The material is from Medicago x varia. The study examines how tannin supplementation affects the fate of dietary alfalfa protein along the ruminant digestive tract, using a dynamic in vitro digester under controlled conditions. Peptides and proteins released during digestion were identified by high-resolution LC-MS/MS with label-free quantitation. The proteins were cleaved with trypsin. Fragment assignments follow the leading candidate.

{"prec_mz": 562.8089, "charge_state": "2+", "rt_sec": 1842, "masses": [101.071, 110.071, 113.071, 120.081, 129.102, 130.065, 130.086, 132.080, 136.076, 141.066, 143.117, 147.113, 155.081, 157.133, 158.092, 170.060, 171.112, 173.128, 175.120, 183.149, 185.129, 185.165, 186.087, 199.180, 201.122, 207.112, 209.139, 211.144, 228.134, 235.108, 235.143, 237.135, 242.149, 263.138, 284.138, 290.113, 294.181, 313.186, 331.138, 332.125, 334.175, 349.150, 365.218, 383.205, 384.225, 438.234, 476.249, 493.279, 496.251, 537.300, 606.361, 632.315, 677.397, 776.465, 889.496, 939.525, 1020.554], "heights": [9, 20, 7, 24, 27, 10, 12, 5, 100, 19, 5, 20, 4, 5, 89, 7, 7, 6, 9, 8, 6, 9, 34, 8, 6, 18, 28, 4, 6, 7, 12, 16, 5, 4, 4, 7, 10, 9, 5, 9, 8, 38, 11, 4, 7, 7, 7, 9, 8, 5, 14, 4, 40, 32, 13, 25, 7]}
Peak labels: imm(Q) at 101.071 | imm(F) at 120.081 | y1-H2O at 129.102 | y1-NH3 at 130.086 | imm(Y) at 136.076 | VA-CO internal at 143.117 | y1 at 147.113 | AL-CO internal at 157.133 | a2 at 158.092 | VA internal at 171.112 | AL internal at 185.129 | b2 at 186.087 | AY-CO internal at 207.112 | AY internal at 235.108 | YV-CO internal at 235.143 | LQ internal at 242.149 | YV internal at 263.138 | y2 at 294.181 | ALQ internal at 313.186 | b3-H2O at 331.138 | b3-NH3 at 332.125 | AYV internal at 334.175 | b3 at 349.150 | y3 at 365.218 | ALQA internal at 384.225 | y4-NH3 at 476.249 | y4 at 493.279 | y5 at 606.361 | y6 at 677.397 | y7 at 776.465 | y8 at 939.525
First choice: NAYVALQAFK (confidence 99%)
Intensity explained: 72% | Residues whose order the peaks leave open: N1-A2